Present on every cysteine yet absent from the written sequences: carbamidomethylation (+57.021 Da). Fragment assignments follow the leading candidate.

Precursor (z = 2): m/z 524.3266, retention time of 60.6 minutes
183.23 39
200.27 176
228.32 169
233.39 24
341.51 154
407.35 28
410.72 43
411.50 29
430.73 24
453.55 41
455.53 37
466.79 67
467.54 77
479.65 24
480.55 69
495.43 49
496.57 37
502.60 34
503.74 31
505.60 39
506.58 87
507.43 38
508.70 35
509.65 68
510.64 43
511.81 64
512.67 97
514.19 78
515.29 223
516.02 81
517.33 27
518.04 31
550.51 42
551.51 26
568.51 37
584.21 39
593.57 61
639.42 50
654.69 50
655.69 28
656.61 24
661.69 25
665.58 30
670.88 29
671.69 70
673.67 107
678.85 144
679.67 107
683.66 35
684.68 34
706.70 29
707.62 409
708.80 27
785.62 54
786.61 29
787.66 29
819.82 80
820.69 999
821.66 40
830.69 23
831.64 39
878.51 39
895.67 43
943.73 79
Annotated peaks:
820.69,y7
707.62,y6
515.29,parent-H2O^2
200.27,a2
228.32,b2
341.51,b3
480.55,y4
593.57,y5
895.67,b8
550.51,b5-H2O
821.66,y7 iso1
568.51,b5
455.53,b4
683.66,b6
665.58,b6-H2O
708.80,y6 iso1
Candidates, best first:
1. NLLNLDVIK(+6) - 0.99
Modified residues: a heavy SILAC label on K9
Chemical formula: C41[13C]6H84N12O14
Error: -4.3 ppm
Explained intensity: 52%
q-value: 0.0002
Protein's organism: Homo sapiens
Observed mass: 1046.639 Da
Order not shown by the fragments: N1-L2, V7-I8

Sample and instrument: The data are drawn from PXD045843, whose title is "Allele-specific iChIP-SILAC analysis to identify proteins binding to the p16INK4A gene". Sample from Homo sapiens. Proteins were subjected to digestion with trypsin. Note that the data were acquired on LTQ Orbitrap Velos with CID fragmentation. Fragments were measured at unit resolution, so match them within 0.5 m/z.